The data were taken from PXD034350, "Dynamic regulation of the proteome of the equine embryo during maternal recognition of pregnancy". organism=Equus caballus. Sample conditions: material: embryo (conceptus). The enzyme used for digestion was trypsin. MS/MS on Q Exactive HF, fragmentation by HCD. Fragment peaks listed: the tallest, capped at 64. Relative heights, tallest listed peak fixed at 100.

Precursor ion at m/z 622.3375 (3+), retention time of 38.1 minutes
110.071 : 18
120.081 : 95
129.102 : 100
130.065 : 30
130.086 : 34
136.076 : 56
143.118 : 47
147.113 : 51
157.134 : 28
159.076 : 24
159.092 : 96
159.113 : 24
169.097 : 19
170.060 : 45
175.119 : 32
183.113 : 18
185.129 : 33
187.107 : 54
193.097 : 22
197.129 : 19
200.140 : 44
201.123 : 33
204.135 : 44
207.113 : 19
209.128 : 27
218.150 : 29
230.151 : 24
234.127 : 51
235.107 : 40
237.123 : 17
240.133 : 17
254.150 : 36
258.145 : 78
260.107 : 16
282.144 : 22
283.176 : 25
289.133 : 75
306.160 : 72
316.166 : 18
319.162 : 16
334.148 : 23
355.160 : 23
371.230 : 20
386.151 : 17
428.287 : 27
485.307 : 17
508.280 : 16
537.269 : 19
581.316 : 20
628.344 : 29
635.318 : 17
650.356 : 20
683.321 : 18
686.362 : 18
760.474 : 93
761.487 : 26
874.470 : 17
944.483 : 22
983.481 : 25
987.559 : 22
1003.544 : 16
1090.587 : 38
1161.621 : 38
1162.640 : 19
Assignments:
y1 +K	147.113
y2 +A	218.150
y6	760.474
y9 +SNE	1090.587
y10 +A	1161.621
y10^2+	581.316
y1-H2O	129.102
y1-NH3	130.086
y2-H2O	200.140
y2-NH3	201.123
b6-H2O	686.362
a2	306.160
int SVA-H2O	240.133
int SVA	258.145
int SVAL	371.230
Imm-F	120.081
Imm-W	159.092
Proposed peptides:
1. WFSVALASNEPK[Carbamidomethyl]FIAK (35%)